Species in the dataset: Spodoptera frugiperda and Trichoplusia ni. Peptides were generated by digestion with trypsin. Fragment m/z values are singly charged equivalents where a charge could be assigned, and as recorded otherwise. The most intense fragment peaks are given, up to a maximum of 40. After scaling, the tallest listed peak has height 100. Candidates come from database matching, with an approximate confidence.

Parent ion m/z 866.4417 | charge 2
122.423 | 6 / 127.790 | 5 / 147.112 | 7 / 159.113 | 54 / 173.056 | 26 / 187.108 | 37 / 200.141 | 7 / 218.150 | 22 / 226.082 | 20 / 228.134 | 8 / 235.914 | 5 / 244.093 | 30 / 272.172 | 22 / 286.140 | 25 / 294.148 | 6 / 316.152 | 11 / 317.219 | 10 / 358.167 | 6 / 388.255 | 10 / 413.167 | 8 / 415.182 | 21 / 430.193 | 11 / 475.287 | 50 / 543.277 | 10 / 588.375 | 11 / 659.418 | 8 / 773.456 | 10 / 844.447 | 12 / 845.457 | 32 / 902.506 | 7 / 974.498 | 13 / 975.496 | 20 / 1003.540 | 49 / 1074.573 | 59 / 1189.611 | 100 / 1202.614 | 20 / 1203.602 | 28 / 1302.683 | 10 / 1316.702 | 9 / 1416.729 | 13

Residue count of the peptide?
Residues: 17.

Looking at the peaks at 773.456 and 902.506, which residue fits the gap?
The gap equals 129.050 and corresponds to glutamate (E), which has a residue mass of 129.043.

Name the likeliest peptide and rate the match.
SVENLN[+0.9840]ATENAISAVAK [firm]

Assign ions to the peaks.
y1+ (147.112); a2+ (159.113); b2+ (187.108); y2-H2O+ (200.141); y2+ (218.150); internal-EN-H2O (226.082); internal-NL (228.134); internal-EN (244.093); b3+ (316.152); y3+ (317.219); y4+ (388.255); b4-NH3+ (413.167); b4+ (430.193); y5+ (475.287); b5+ (543.277); y6+ (588.375); y7+ (659.418); y8+ (773.456); y9+ (902.506); y10+ (1003.540); y11+ (1074.573); y12+ (1189.611); y13+ (1302.683); y14+ (1416.729)